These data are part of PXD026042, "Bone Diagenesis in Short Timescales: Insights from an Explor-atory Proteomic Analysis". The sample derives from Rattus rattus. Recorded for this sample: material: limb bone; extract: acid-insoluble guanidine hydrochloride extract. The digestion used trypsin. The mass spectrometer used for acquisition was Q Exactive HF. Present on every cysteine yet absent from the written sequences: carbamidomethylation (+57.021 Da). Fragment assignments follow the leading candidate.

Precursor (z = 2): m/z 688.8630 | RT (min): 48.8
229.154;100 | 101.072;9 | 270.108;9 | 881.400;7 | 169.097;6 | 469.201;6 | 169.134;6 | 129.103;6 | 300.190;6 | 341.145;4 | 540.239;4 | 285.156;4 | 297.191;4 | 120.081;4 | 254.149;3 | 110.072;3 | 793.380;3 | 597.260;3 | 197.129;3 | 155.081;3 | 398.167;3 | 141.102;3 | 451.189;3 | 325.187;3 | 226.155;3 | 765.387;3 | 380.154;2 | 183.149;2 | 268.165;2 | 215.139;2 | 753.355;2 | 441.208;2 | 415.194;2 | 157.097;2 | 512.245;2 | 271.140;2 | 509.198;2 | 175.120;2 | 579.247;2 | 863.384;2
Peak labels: y(2) +PL 229.154; y(3) +A 300.190; b(2) +VG 157.097; b(3) +Q 285.156; b(9) 753.355; b(11) +AG 881.400; a(2) 129.103; int(AP-CO) 141.102; int(PG) 155.081; int(AP) 169.097; int(PV-CO) 169.134; int(PV) 197.129; int(GPV) 254.149; int(PVA) 268.165; int(PGD) 270.108; int(AGAA) 271.140; int(AGPV) 325.187; int(PGDA) 341.145; int(QPGD) 398.167; int(PGDAGA) 469.201; imm Q 101.072
Best hit: VGQPGDAGAAGPVAPL (prob. 0.80); anything else (prob. 0.20)
Observed mass: 1375.711 Da